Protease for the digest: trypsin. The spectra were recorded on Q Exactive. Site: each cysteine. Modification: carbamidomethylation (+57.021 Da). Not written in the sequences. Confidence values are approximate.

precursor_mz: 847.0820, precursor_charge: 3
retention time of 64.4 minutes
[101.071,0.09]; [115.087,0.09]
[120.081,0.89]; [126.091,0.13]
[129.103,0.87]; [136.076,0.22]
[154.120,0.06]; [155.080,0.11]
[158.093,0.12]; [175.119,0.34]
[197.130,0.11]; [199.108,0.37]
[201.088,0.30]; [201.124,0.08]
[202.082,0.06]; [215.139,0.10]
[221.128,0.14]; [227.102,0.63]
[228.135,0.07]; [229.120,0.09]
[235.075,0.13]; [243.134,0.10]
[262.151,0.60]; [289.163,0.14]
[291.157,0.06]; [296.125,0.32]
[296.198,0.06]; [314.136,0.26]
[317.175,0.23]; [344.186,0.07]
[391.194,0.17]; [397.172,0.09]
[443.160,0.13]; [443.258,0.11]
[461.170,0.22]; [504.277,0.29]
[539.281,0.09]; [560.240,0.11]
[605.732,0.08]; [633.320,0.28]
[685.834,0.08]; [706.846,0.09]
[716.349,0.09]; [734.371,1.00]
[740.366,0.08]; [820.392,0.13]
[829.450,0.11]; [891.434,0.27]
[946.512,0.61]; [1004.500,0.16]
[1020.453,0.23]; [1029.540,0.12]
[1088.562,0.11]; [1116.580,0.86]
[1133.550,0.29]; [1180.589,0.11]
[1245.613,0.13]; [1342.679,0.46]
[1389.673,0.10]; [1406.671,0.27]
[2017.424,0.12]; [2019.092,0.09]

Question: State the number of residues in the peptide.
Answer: 22 residues in total.

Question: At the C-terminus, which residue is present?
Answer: R, arginine.

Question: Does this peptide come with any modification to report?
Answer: Yes, the peptide bears oxidation on M14.

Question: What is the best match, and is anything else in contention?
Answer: EAVKENSFDLPESM(+15.99)VLTELESR 99%

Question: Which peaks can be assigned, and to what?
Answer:
- imm. F, 120.081
- y1-NH3, 158.093
- y1, 175.119
- internal LT-H2O, 197.130
- internal PE-CO, 199.108
- b2, 201.088
- internal DL-CO, 201.124
- internal NS, 202.082
- internal LT, 215.139
- internal PE, 227.102
- internal DL, 229.120
- internal SM(+15.99), 235.075
- internal EL, 243.134
- y2, 262.151
- internal PES-H2O, 296.125
- internal PES, 314.136
- y3, 391.194
- internal PESM(+15.99), 461.170
- y4, 504.277
- b5-H2O, 539.281
- internal PESM(+15.99)V, 560.240
- y5, 633.320
- y6-H2O, 716.349
- y6, 734.371
- y7-H2O, 829.450
- y15^2+, 891.434
- y8, 946.512
- b9, 1020.453
- b10, 1133.550
- y10, 1180.589
- y12-CH4SO, 1342.679
- y12, 1406.671

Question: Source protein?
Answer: Trigger factor (tig, A0AAE6M8H5, Treponema phagedenis), residues 309 to 330.